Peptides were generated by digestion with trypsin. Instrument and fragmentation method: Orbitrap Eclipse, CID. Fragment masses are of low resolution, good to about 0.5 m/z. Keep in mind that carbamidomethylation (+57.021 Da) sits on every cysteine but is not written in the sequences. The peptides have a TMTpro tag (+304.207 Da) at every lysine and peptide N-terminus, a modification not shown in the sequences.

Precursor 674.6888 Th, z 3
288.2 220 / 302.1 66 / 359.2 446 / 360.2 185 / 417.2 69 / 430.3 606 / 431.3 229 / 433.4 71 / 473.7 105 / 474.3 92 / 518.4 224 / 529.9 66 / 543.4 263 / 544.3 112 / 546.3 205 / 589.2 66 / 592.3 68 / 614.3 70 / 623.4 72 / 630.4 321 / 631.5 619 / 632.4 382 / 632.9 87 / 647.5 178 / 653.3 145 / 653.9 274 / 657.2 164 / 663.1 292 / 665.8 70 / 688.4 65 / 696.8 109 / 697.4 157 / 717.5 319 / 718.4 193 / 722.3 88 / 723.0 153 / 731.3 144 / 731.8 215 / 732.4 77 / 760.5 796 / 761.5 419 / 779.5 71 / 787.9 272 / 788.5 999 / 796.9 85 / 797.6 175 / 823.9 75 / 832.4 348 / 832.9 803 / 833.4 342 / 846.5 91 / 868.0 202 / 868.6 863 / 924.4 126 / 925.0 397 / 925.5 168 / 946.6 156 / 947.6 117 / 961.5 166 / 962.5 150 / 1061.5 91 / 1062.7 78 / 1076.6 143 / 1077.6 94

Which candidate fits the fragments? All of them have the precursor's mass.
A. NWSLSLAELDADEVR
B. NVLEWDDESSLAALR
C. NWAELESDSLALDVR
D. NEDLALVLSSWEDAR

B.

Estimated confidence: 0.99
Peak assignments: 288.2 [y2], 359.2 [y3], 430.3 [y4], 431.3 [y4 isotope], 518.4 [b2], 529.9 [y10-H2O(2+)], 543.4 [y5], 544.3 [y5 isotope], 630.4 [y6], 631.5 [b3], 653.3 [b8(2+)], 696.8 [b9(2+) or y12(2+)], 717.5 [y7], 718.4 [y7 isotope], 731.3 [b10-H2O(2+)], 760.5 [b4], 761.5 [b4 isotope], 787.9 [b11-H2O(2+)], 796.9 [b11(2+)], 832.9 [b12(2+)], 846.5 [y8], 868.0 [b13(2+)], 925.0 [b14(2+)], 946.6 [b5], 947.6 [b5 isotope], 961.5 [y9], 1061.5 [b6], 1062.7 [b6 isotope], 1076.6 [y10], 1077.6 [y10 isotope]